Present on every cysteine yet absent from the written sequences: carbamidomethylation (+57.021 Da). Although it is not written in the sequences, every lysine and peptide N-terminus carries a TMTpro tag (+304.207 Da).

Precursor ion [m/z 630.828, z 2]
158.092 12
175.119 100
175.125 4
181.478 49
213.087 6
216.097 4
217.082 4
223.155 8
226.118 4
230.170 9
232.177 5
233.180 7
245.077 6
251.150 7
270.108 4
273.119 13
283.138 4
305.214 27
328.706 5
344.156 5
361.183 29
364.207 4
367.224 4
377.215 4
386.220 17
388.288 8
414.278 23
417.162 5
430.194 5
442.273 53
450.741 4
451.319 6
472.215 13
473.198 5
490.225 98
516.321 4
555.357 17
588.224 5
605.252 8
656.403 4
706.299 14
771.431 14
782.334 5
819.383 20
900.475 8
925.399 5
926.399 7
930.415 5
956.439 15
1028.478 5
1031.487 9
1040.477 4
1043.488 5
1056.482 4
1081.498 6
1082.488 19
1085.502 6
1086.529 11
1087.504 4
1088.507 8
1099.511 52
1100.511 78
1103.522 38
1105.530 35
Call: HITDEADR
Probability: 0.99
Modifications: only the fixed ones | Elemental formula: C46[13C]7H86N14[15N]2O19 | Monoisotopic mass: 1259.6431 Da | Explained intensity: 53% | Order not fixed by the main ion series: A6-D7
Annotation: 158.09 (y1-17), 175.12 (y1), 217.08 (internal TD), 245.08 (internal DE), 273.12 (y2-17), 305.21 (cleaved tag), 344.16 (y3-17), 361.18 (y3), 377.22 (b4-18^2+), 386.22 (b4^2+), 414.28 (a1), 417.16 (internal TDEA), 442.27 (b1), 450.74 (b5^2+), 472.22 (y4-18), 473.20 (y4-17), 490.23 (y4), 555.36 (b2), 588.22 (y5-17), 605.25 (y5), 656.40 (b3), 706.30 (y6), 771.43 (b4), 819.38 (y7), 900.48 (b5), 1086.53 (b7)

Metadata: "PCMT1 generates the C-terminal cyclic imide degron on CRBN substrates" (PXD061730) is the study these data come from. Organisms in this study: Homo sapiens and Mus musculus. Proteins were proteolysed with trypsin. MS/MS on Orbitrap Eclipse, fragmentation by HCD.